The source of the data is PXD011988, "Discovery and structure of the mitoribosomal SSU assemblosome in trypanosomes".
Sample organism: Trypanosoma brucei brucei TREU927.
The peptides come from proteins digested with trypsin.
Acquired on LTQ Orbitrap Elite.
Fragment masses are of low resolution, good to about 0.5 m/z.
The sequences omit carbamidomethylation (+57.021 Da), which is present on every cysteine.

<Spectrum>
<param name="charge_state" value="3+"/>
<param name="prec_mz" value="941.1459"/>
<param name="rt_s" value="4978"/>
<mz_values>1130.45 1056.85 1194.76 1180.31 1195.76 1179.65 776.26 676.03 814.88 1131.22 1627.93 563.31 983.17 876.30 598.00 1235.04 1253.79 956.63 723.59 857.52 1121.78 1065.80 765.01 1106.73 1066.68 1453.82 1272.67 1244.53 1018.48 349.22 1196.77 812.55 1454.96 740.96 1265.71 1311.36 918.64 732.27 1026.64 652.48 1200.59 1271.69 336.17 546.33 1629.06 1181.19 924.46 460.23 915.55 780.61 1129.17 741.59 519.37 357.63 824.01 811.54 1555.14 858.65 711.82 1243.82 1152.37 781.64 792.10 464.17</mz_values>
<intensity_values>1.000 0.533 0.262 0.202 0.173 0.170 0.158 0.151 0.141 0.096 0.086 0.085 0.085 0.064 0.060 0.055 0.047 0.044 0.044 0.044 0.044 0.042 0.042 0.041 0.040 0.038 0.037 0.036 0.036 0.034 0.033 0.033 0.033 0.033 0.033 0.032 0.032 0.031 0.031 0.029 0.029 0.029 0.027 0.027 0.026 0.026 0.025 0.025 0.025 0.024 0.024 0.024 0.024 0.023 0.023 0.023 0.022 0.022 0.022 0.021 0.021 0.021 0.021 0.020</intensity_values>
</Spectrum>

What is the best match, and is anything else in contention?
DGYQVFFVDEASLRPFGIGASGTLFK
Posterior probability: 99%

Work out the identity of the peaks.
y6 652.48, y8 780.61, y12 1194.76, y12++ 598.00, y13++ 676.03, y15++ 776.26, y16++ 811.54, y17++ 876.30, y19++ 983.17, y20++ 1056.85, y21++ 1130.45, y22++ 1179.65, y23++ 1243.82, b3 336.17, b4 464.17, b5 563.31, b7 857.52, b10 1200.59, b11 1271.69, b14 1627.93, b14++ 814.88, b21++ 1129.17, b5-NH3 546.33, b13-H2O 1453.82, b7 isotope 858.65, y12 isotope 1195.76, b13-H2O isotope 1454.96, b14 isotope 1629.06

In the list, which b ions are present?
b3, b4, b5, b7, b10, b11, b14 and b21.